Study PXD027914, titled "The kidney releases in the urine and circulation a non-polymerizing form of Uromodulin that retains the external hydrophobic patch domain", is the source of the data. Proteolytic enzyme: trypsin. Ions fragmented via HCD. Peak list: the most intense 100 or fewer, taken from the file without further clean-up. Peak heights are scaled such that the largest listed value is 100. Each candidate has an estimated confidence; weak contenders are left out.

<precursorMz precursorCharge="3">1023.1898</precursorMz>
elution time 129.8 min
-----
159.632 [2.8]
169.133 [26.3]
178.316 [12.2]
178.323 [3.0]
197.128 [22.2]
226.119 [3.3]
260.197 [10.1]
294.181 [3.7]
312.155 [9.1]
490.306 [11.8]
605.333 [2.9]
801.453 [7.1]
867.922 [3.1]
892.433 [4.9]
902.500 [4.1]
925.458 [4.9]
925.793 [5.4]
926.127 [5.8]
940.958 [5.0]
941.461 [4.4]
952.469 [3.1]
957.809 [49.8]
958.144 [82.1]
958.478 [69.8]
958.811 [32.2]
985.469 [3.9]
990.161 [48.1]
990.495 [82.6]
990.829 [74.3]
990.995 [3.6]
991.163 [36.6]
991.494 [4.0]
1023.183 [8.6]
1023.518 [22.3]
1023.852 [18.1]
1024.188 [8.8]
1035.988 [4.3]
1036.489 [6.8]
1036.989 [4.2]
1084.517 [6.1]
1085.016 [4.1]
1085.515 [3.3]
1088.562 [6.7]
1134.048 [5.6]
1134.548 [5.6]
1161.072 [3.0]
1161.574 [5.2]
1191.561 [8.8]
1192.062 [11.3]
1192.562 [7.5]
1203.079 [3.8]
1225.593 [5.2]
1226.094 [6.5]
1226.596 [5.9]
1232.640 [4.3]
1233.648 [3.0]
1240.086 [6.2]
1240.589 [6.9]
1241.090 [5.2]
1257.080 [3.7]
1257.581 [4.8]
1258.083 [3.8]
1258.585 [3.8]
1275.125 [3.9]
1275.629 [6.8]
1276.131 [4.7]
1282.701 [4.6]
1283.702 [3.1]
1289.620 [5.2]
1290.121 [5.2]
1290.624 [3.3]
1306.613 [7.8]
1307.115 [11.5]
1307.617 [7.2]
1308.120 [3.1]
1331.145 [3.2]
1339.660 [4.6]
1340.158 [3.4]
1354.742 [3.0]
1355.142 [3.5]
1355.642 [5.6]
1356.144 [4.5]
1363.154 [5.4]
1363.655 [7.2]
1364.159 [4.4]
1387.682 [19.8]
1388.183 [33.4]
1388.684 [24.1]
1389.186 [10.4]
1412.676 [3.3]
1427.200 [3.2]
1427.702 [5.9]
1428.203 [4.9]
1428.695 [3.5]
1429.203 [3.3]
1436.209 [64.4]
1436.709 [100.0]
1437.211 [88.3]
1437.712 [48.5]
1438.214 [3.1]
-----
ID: VPPPQVESMYRPNWQAVGETPVDMVIK, 99%
Calculated monoisotopic mass: 3066.5307 Da | Matched intensity: 84% | Precursor neutral mass: 3066.548 Da
Peak labels: a2 (169.133) | b2 (197.128) | PQ internal (226.119) | y2 (260.197) | b3 (294.181) | PVD internal (312.155) | y4 (490.306) | y5 (605.333) | y7 (801.453) | y8 (902.500) | y24 3+ (925.458) | y24 3+ isotope (925.793) | y24 3+ 2nd isotope (926.127) | b16 2+ (940.958) | b16 2+ isotope (941.461) | y25 3+ (957.809) | y25 3+ isotope (958.144) | y25 3+ 2nd isotope (958.478) | y25 3+ 3rd isotope (958.811) | y26 3+ (990.161) | y26 3+ isotope (990.495) | y26 3+ 2nd isotope (990.829) | y26 3+ 3rd isotope (991.163) | p 3+ (1023.183) | p 3+ isotope (1023.518) | p 3+ 2nd isotope (1023.852) | p 3+ 3rd isotope (1024.188) | y10 (1088.562) | b20 2+ (1134.048) | b20 2+ isotope (1134.548) | y20 2+ (1161.072) | y20 2+ isotope (1161.574) | y21 2+ (1225.593) | y21 2+ isotope (1226.094) | y21 2+ 2nd isotope (1226.596) | y22 2+ (1275.125) | y22 2+ isotope (1275.629) | y22 2+ 2nd isotope (1276.131) | b23 2+ (1289.620) | b23 2+ isotope (1290.121) | b23 2+ 2nd isotope (1290.624) | b24 2+ (1355.142) | b24 2+ isotope (1355.642) | b24 2+ 2nd isotope (1356.144) | y24 2+ (1387.682) | y24 2+ isotope (1388.183) | y24 2+ 2nd isotope (1388.684) | y24 2+ 3rd isotope (1389.186) | y25-H2O 2+ (1427.200) | y25-H2O 2+ isotope (1427.702) | y25-H2O 2+ 2nd isotope (1428.203) | y25-H2O 2+ 3rd isotope (1428.695) | y25 2+ (1436.209) | y25 2+ isotope (1436.709) | y25 2+ 2nd isotope (1437.211) | y25 2+ 3rd isotope (1437.712)